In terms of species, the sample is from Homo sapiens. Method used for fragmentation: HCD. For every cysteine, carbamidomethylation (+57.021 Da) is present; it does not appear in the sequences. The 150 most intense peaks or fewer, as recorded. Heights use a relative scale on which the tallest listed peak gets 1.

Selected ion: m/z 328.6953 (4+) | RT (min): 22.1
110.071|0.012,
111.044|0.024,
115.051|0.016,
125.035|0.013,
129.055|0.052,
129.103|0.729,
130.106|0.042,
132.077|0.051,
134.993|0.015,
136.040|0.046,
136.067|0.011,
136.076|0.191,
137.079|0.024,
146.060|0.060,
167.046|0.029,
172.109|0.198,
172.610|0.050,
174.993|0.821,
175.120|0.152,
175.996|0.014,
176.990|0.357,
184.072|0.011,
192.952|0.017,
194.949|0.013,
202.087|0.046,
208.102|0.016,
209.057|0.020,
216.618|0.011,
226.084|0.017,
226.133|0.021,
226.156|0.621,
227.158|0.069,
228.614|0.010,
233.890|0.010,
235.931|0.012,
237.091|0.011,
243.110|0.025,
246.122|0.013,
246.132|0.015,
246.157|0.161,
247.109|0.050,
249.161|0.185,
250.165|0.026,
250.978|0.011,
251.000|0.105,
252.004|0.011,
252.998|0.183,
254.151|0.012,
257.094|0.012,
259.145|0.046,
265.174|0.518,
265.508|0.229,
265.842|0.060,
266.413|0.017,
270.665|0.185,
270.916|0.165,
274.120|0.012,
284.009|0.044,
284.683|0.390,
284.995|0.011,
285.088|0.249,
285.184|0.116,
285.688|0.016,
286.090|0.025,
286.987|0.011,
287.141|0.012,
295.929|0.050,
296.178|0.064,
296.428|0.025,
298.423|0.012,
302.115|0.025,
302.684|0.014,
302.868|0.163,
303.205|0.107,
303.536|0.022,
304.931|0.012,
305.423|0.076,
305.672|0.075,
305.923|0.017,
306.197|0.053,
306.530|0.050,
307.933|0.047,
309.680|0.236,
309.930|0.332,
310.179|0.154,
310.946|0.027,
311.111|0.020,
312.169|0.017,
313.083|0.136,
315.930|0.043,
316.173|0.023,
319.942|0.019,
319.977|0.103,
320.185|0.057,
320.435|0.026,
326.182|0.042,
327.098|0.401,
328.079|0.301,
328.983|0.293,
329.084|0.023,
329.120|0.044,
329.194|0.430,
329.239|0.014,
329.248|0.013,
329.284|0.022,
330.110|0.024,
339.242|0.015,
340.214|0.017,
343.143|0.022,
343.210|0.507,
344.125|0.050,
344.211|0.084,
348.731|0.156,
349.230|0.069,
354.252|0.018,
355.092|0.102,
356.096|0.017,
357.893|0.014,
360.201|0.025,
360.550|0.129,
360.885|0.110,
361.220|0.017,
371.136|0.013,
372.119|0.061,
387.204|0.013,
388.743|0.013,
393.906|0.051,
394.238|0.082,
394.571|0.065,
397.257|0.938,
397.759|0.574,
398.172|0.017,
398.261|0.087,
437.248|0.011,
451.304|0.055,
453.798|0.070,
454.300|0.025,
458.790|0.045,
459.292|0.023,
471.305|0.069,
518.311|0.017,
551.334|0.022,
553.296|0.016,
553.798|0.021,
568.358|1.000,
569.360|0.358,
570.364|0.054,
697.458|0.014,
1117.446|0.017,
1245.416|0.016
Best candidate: NQYIPKPKPAR (0.99)
Formula: C60H98N18O15 | Calculated monoisotopic mass: 1310.7459 Da | Backbone bonds with an ion: 9 of 10 | Protein's organism: Homo sapiens
Fragment matches:
- 136.076: imm. Y
- 137.079: imm. Y isotope
- 172.109: y3++
- 172.610: y3++ isotope
- 175.120: y1
- 226.084: b2-NH3
- 226.156: internal-PK
- 227.158: internal-PK isotope
- 243.110: b2
- 246.157: y2
- 265.174: y7+++
- 265.508: y7+++ isotope
- 265.842: y7+++ 2nd isotope
- 284.683: y5++
- 285.184: y5++ isotope
- 285.688: y5++ 2nd isotope
- 302.868: y8+++
- 303.205: y8+++ isotope
- 326.182: y3-NH3
- 339.242: internal-IPK
- 340.214: y6-NH3++
- 343.210: y3
- 344.211: y3 isotope
- 348.731: y6++
- 349.230: y6++ isotope
- 354.252: internal-KPK
- 388.743: y7-NH3++
- 397.257: y7++
- 397.759: y7++ isotope
- 398.261: y7++ 2nd isotope
- 451.304: internal-PKPK
- 453.798: y8++
- 454.300: y8++ isotope
- 471.305: y4
- 551.334: y5-NH3
- 568.358: y5
- 569.360: y5 isotope
- 570.364: y5 2nd isotope